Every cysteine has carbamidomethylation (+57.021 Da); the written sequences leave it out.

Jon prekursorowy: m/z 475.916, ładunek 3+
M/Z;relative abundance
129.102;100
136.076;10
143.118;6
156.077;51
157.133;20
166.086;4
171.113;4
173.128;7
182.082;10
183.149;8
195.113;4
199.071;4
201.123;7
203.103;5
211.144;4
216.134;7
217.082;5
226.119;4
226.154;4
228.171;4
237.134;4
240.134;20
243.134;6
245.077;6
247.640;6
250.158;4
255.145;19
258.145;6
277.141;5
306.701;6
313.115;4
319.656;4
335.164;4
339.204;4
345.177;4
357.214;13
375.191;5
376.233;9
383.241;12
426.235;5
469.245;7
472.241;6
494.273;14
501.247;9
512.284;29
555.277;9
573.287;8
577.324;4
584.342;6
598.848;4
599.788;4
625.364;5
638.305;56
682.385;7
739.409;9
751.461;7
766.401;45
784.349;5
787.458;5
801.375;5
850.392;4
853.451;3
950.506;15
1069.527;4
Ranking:
#1 KVEDTNGGIEKVH [0.99]
Formula: C60H100N18O22 | Protein: WD_REPEATS_REGION domain-containing protein (pwp-1, Q9NAQ2) | Location: 406-418 | Taxon: Caenorhabditis elegans | Measured neutral mass: 1424.726 Da | Order not shown by the fragments: K1-V2
Peaks accounted for: 156.08 is y1, 211.14 is b2-NH3, 228.17 is b2, 237.13 is y2-H2O, 247.64 is y4-H2O++, 255.15 is y2, 335.16 is b6-H2O++, 339.20 is b3-H2O, 357.21 is b3, 383.24 is y3, 469.25 is y9-NH3++, 472.24 is b4, 494.27 is y4-H2O, 512.28 is y4, 555.28 is b5-H2O, 573.29 is b5, 599.79 is y11++, 625.36 is y5, 682.39 is y6, 739.41 is y7, 784.35 is b8-NH3, 801.38 is b8, 853.45 is y8, 1069.53 is y10

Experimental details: Derived from Caenorhabditis elegans. Conditions of this sample: strain: syp-4::ha(ie29); gfp::cosa-1(meIs8); genotype: HA-tagged SYP-4, GFP-tagged COSA-1; material: meiotic nuclei from germline; time: young adult (48 hours after L1); medium: peptone-enriched nematode growth medium with E. coli OP50; treatment: bait: anti-HA antibody (SYP-4::HA); extract: anti-HA immunoprecipitation, in-gel digestion. The digesting enzyme was chymotrypsin.